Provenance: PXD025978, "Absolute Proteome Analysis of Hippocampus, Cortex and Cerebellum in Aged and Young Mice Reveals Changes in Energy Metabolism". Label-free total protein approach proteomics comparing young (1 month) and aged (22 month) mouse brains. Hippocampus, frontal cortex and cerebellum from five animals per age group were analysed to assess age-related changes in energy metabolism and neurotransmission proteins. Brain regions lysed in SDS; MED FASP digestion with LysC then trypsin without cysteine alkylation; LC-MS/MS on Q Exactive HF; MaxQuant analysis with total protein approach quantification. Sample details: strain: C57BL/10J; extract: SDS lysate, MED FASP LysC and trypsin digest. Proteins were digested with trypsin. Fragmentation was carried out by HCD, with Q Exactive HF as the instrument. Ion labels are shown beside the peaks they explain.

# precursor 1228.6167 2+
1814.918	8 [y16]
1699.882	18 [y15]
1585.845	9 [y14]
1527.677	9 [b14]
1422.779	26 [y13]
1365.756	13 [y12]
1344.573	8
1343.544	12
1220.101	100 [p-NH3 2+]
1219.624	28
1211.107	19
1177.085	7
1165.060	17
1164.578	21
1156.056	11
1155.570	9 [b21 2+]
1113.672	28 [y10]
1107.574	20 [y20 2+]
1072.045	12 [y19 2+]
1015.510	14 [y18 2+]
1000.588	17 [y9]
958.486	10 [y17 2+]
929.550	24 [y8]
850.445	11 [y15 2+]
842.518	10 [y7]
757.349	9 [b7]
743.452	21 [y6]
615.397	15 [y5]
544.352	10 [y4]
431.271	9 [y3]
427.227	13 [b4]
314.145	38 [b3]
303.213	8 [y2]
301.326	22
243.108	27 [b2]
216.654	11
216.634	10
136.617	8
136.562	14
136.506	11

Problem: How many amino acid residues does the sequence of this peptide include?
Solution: The peptide has 22 residues.

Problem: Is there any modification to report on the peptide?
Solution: None to report.

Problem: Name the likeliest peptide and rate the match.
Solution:
- NQALNTDNYGHDLASVQALQRK [firm, 99%]